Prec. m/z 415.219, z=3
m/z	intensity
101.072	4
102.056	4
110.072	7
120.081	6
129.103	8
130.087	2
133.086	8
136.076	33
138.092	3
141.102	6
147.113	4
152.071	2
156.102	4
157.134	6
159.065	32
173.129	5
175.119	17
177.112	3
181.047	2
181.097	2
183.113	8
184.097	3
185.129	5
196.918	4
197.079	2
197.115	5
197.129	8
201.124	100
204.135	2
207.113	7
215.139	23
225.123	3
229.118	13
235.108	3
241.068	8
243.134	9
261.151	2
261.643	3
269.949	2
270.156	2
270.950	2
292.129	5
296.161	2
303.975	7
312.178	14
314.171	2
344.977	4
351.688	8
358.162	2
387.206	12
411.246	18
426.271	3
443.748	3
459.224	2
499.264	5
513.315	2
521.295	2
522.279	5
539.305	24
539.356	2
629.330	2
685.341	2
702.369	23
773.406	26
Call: DLELAYQVHR
Reliability: 0.99
Also possible: none found
Modifications: none; Matched intensity: 72%; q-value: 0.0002; Species: Mus musculus; Measured neutral mass: 1242.635 Da
Annotated peaks:
201.124	a2+
136.076	immonium Y
773.406	y6+
539.305	y4+
702.369	y5+
215.139	internal-LE-CO
411.246	y3+
175.119	y1+
312.178	y2+
229.118	b2+
387.206	y6++
243.134	internal-LE
351.688	y5++
207.113	internal-AY-CO
110.072	immonium H
157.134	internal-LA-CO
499.264	y8-H2O++
185.129	internal-LA
522.279	y4-NH3+
292.129	internal-YQ
101.072	immonium Q
102.056	immonium E
443.748	y7++
225.123	internal-LE-H2O
261.643	y4-NH3++
235.108	internal-AY
358.162	b3+
314.171	internal-ELA
296.161	internal-ELA-H2O
521.295	y4-H2O+
685.341	y5-NH3+
270.156	y4++

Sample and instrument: The sample material stems from Mus musculus. The peptides come from proteins digested with trypsin. Peptide fragmentation: HCD.